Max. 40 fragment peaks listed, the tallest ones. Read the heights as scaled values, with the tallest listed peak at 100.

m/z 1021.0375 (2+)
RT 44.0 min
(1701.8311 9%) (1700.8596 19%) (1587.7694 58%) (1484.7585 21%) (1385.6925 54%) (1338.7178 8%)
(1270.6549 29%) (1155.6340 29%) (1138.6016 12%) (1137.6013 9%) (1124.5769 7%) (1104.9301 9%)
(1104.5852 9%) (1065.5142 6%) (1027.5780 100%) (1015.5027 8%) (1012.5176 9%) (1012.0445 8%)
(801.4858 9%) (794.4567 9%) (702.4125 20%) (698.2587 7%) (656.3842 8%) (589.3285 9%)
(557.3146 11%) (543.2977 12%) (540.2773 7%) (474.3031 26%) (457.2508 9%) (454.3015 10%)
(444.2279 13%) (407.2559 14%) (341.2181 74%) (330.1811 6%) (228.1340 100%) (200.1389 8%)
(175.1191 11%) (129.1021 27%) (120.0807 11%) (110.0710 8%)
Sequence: INIICVDDQPEVLDSVLR - 0.99
PTMs: none
Molecular formula: C88H149N23O30S
Calculated mass: 2040.0561 Da
Intensity explained: 78%
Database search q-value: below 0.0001
Species: Akkermansia muciniphila
Peak annotations: {"b2": 228.1340, "y9": 1027.5780, "b3": 341.2181, "y14": 1587.7694, "y12": 1385.6925, "y11": 1270.6549, "y10": 1155.6340, "y4": 474.3031, "y13": 1484.7585, "y6": 702.4125, "y15": 1700.8596, "internal NIIC": 444.2279, "y10-NH3": 1138.6016, "y1": 175.1191, "b5": 557.3146, "b4": 454.3015, "y7": 801.4858, "parent-NH3^2": 1012.5176, "y5": 589.3285, "b6": 656.3842, "a2": 200.1389}

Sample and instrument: Species of origin: Akkermansia muciniphila ATCC BAA-835. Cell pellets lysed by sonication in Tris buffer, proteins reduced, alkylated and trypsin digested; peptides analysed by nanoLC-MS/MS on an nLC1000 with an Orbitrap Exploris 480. Digestion enzyme: trypsin. Note that the data were acquired on Orbitrap Exploris 480 with HCD fragmentation.